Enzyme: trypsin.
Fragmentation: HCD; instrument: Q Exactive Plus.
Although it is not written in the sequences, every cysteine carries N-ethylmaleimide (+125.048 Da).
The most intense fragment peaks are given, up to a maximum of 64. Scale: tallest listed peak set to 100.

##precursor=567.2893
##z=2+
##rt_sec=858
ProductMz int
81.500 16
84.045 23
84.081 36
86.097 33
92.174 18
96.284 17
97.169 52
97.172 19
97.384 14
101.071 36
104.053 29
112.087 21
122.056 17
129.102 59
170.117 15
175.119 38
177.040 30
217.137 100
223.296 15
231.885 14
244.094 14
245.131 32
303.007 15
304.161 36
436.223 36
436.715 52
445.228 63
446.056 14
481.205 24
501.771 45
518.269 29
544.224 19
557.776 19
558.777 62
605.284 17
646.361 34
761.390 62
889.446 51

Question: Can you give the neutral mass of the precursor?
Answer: Applying (m/z − 1.00728) × 2 yields 1132.564 Da.

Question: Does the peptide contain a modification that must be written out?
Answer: None to report.

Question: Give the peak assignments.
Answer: y1+ +R (175.119), y4+ +QQS (518.269), y5+ +K (646.361), y6+ +D (761.390), y7+ +Q (889.446), y7++ (445.228), y8++ +L (501.771), b2+ +ML (245.131), b7++ (436.715), y7-H2O++ (436.223), a2+ (217.137), p-NH3++ (558.777), QD internal (244.094), imm. Q-NH3 (84.045), imm. K-NH3 (84.081), imm. L/I (86.097), imm. Q (101.071), imm. M (104.053), imm. R-NH3 (112.087)

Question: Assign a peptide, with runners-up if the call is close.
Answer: MLQDKQQSR 99%